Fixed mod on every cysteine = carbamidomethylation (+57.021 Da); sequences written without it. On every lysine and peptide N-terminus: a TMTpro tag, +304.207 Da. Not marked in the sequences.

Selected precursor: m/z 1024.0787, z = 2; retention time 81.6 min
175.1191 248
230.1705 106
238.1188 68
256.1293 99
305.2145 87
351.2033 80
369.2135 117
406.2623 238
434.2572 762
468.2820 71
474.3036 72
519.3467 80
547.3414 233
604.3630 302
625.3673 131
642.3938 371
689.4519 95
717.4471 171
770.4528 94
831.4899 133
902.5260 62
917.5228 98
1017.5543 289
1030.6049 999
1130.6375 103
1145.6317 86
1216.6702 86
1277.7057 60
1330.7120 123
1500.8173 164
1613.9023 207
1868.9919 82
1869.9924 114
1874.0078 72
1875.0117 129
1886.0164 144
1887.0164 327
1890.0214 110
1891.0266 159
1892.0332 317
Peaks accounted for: y1+ = 175.1191, int(PAS-H2O) = 238.1188, int(PAS) = 256.1293, cleaved tag = 305.2145, int(PASL) = 369.2135, a1+ = 406.2623, b1+ = 434.2572, int(PASLV) = 468.2820, y4+ = 474.3036, a2+ = 519.3467, b2+ = 547.3414, b3+ = 604.3630, y6-NH3+ = 625.3673, y6+ = 642.3938, a4+ = 689.4519, b4+ = 717.4471, y7+ = 770.4528, b5+ = 831.4899, b6+ = 902.5260, y8+ = 917.5228, b7+ = 1017.5543, y9+ = 1030.6049, b8+ = 1130.6375, y10+ = 1145.6317, y11+ = 1216.6702, b9+ = 1277.7057, y12+ = 1330.7120, y14+ = 1500.8173, y15+ = 1613.9023
Shortlist: {"ELGLNADLFQPASLVR": "very high, 99%"}
Modifications: only the fixed ones
Precursor mass error: -0.3 ppm
Share of listed intensity explained: 78%
Bond coverage: 12 of 15
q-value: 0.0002
Protein match: E3 ubiquitin-protein ligase HECTD3 (Hectd3, F1LVZ9)
Protein positions: 377-392
Neutral mass: 2046.143 Da
Residues the ladder does not order: P11-A12, S13-V15

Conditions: Sampled organism(s): Rattus norvegicus. Digestion was done with trypsin. Instrument used: Orbitrap Fusion. Fragmentation used: HCD.